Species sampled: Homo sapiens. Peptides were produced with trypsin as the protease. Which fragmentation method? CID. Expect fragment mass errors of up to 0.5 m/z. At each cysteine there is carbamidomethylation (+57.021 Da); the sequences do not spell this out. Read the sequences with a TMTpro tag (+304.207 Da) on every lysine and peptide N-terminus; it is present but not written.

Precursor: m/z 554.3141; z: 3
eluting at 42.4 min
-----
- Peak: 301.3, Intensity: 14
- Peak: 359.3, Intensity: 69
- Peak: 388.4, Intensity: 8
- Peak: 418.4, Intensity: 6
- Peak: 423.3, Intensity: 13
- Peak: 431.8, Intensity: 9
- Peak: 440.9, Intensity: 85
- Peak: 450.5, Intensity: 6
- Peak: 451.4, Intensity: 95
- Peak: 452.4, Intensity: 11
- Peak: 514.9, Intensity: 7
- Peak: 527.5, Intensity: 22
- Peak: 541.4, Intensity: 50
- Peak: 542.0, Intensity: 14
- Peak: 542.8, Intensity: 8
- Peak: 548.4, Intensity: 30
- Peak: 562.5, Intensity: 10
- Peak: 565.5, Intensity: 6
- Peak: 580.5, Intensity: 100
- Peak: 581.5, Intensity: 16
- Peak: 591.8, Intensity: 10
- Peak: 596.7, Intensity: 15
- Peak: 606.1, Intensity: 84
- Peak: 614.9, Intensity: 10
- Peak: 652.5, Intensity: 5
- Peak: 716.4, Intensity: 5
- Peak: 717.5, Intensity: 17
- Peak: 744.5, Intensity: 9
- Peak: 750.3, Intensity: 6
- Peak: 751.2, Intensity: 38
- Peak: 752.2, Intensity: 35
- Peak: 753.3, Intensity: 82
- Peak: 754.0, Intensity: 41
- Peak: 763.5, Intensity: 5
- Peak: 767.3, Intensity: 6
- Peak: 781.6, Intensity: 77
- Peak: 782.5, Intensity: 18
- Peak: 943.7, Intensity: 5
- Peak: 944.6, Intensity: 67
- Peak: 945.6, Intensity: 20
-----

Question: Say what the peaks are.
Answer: 359.3 y3^2, 418.4 b1, 431.8 y4-H2O^2, 440.9 y4^2, 451.4 y1, 452.4 y1 M+1, 541.4 b6^2, 548.4 parent-H2O^3, 562.5 y2-H2O, 565.5 b2, 580.5 y2, 581.5 y2 M+1, 606.1 b7^2, 652.5 b3, 717.5 y3, 763.5 b4-H2O, 781.6 b4, 782.5 b4 M+1, 944.6 b5, 945.6 b5 M+1

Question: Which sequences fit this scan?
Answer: LFSEYHEK
Reliability: near certain

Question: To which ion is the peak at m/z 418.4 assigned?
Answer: The ion at m/z 418.4 is b1, corresponding to the first residue (L), charge 1+.

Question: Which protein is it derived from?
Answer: Haloacid dehalogenase-like hydrolase domain-containing 5 (HDHD5, Q9BXW7), residues 125 to 132.

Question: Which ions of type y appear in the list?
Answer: y1, y2, y3 and y4.